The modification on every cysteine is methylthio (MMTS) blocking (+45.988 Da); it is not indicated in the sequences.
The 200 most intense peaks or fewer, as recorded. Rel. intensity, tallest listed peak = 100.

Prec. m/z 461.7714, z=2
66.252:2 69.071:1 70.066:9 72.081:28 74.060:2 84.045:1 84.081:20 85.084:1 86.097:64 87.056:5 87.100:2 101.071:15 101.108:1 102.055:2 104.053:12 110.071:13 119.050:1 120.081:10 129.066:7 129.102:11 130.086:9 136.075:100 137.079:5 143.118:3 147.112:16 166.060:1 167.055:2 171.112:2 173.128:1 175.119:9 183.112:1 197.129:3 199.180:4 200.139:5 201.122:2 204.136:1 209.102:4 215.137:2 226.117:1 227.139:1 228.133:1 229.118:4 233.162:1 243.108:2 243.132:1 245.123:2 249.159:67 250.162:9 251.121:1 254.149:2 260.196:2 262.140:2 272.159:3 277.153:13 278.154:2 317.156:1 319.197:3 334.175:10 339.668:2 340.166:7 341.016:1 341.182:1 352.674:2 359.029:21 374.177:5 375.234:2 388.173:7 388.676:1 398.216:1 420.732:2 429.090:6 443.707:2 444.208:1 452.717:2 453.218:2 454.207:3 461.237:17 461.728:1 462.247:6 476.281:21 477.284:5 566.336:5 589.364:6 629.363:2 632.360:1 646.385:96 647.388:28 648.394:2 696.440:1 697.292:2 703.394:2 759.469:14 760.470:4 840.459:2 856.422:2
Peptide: YLGITLSR, 99%
Theoretical neutral mass: 921.5284 Da; Share of listed intensity explained: 61%; Bond coverage: 6 of 7; Source protein: CTP synthase 2 (URA8, P38627); Precursor neutral mass: 921.528 Da; Order not shown by the fragments: L6-S7
Matched peaks: 175.119 -> y1 | 375.234 -> y3 | 476.281 -> y4 | 589.364 -> y5 | 646.385 -> y6 | 759.469 -> y7 | 277.153 -> b2 | 334.175 -> b3 | 245.123 -> y2-NH3 | 629.363 -> y6-NH3 | 249.159 -> a2 | 143.118 -> int. LG-CO | 171.112 -> int. LG | 173.128 -> int. LS-CO | 183.112 -> int. LS-H2O | 197.129 -> int. IT-H2O | 201.122 -> int. LS | 215.137 -> int. IT | 254.149 -> int. GIT-H2O | 272.159 -> int. GIT | 74.060 -> imm T | 86.097 -> imm L/I | 136.075 -> imm Y | 87.100 -> imm L/I isotope | 137.079 -> imm Y isotope | 250.162 -> a2 isotope | 278.154 -> b2 isotope | 477.284 -> y4 isotope | 647.388 -> y6 isotope | 648.394 -> y6 2nd isotope | 760.470 -> y7 isotope
Probably co-isolated: GAVELAHAVVDATK, charge 3, m/z 460.92; its peaks: 129.066 -> b2 | 147.112 -> y1 | 228.133 -> b3 | 319.197 -> y3 | 632.360 -> y6 | 703.394 -> y7 | 840.459 -> y8

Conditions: Sampled organism(s): Saccharomyces cerevisiae. The study tests an affinity resin built from a high-affinity ubiquitin-binding domain (OtUBD) for enriching ubiquitylated proteins from budding yeast lysates. One experiment compares OtUBD resin with a control resin under native and denaturing lysis. A second compares OtUBD-enriched ubiquitylomes of wild-type yeast with E3 ligase deletion strains (bre1Δ, pib1Δ) by label-free quantitation. Protease: trypsin. Acquisition was done on Q Exactive.